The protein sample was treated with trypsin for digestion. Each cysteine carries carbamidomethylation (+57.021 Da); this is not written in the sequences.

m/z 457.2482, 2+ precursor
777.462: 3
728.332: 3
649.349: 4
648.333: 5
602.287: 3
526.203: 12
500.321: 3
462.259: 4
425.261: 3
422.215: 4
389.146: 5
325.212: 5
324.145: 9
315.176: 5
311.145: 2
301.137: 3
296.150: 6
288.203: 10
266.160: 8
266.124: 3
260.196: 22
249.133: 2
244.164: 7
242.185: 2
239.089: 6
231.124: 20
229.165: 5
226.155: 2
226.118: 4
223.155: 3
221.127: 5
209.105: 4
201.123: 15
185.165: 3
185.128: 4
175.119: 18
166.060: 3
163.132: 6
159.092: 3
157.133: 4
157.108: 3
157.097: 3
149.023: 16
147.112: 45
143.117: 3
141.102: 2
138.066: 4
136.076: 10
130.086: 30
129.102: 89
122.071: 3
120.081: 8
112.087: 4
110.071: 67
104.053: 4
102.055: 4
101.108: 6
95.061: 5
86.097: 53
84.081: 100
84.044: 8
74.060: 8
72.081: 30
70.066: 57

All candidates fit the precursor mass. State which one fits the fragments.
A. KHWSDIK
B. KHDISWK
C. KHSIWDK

Answer A: KHWSDIK.

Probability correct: 0.98
Explained peaks: y(1) 147.11, y(2) 260.20, y(4) 462.26, y(5) 648.33, b(2) 266.16, y(1)-18 129.10, y(1)-17 130.09, y(2)-18 242.19, b(2)-17 249.13, a(1) 101.11, internal-WSD 389.15, internal-HWSD 526.20, imm(K-17) 84.08, imm(L/I) 86.10, imm(H) 110.07, imm(W) 159.09